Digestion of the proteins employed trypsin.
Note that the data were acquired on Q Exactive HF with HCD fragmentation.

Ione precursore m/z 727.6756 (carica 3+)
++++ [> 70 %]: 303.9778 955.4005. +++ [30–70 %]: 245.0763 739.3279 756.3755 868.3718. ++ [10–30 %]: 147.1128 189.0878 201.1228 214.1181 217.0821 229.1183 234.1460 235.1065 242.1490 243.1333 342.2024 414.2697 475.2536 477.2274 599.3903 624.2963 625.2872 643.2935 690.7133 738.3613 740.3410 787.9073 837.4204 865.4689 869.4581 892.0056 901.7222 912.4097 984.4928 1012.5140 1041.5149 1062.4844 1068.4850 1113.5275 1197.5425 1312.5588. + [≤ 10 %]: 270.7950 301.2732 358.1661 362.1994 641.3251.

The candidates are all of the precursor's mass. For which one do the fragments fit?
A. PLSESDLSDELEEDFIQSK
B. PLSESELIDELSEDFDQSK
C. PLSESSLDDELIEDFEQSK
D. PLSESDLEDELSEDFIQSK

Answer: B

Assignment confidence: confident
Fragment ions: y1 = 147.1128; y2 = 234.1460; y3 = 362.1994; y4 = 477.2274; y5 = 624.2963; y6 = 739.3279; y7 = 868.3718; y8 = 955.4005; y9 = 1068.4850; y10 = 1197.5425; y11 = 1312.5588; b6 = 643.2935; b7 = 756.3755; b8 = 869.4581; b9 = 984.4928; b10 = 1113.5275; b6-18 = 625.2872; b7-18 = 738.3613; int SE-28 = 189.0878; int LS = 201.1228; int SE = 217.0821; int ID = 229.1183; int EL = 243.1333; int DE = 245.0763; int LID = 342.2024